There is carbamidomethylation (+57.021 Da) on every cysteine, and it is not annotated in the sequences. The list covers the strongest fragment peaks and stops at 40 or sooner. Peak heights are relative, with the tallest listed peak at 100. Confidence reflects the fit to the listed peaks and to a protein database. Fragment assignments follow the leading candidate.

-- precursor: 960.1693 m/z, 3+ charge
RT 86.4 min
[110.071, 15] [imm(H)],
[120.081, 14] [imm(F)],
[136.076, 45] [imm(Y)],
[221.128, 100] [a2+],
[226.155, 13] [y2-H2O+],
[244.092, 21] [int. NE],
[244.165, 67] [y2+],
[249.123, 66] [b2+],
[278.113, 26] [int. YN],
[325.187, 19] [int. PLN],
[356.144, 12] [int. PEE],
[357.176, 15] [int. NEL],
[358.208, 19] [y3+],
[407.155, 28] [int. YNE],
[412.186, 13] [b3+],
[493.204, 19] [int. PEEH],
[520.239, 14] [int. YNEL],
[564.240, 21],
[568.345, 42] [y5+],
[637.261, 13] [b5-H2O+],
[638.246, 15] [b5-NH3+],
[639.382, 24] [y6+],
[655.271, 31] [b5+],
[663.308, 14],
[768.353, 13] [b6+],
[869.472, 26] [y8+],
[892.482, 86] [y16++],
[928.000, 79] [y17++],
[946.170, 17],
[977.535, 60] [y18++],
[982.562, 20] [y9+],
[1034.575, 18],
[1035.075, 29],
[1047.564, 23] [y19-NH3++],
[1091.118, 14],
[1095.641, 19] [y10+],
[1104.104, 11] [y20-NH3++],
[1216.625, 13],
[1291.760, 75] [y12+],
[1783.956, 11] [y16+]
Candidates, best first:
#1 TFYNELR[+0.9840]VAPEEHPVLLTEAPLNPK (confidence 0.99)
Monoisotopic mass: 2877.4913 Da | Precursor error: -1.8 ppm | Matched intensity: 89% | Backbone bonds with an ion: 15 of 24

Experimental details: Origin (species): Homo sapiens. Sample conditions: material: saliva; clinical group: healthy; fraction: 7. MS/MS fragmentation: HCD.